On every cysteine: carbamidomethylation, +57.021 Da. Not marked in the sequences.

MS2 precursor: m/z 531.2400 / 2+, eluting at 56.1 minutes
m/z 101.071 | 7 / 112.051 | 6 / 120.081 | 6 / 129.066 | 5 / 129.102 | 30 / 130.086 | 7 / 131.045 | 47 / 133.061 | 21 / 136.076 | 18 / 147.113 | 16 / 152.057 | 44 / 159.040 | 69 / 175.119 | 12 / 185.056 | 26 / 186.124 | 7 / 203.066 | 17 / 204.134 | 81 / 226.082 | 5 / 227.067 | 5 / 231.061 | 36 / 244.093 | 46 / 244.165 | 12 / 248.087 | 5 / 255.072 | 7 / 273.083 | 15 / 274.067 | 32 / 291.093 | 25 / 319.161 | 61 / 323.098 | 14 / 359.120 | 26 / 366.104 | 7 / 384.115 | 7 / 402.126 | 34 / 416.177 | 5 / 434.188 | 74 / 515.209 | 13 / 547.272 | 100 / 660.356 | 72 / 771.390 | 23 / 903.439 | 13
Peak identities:
ion	m/z
y(5)+	547.272
y(2)+	204.134
y(4)+	434.188
y(6)+	660.356
b(1)+	159.040
y(3)+	319.161
a(1)+	131.045
DQ internal	244.093
DD internal	231.061
b(3)+	402.126
b(2)+	274.067
y(1)-H2O+	129.102
y(7)-NH3+	771.390
DD-CO internal	203.066
y(1)+	147.113
b(4)+	515.209
y(8)+	903.439
y(1)-NH3+	130.086
b(3)-H2O+	384.115
y(2)-H2O+	186.124
Q immonium	101.071
y(4)-H2O+	416.177
Putative peptide: [Carbamyl]-DDQLLDDGK [firm]
Modifications: carbamylation on the N-terminus
Precursor error: -1.7 ppm
Explained intensity: 75%
Bond coverage: 8 of 8
Protein: Elongin-B (ELOB, Q15370)
Organism: Homo sapiens

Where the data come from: Sampled organism(s): Homo sapiens. Sample details: method: Q Exactive. The peptides come from proteins digested with trypsin. Fragmentation: HCD.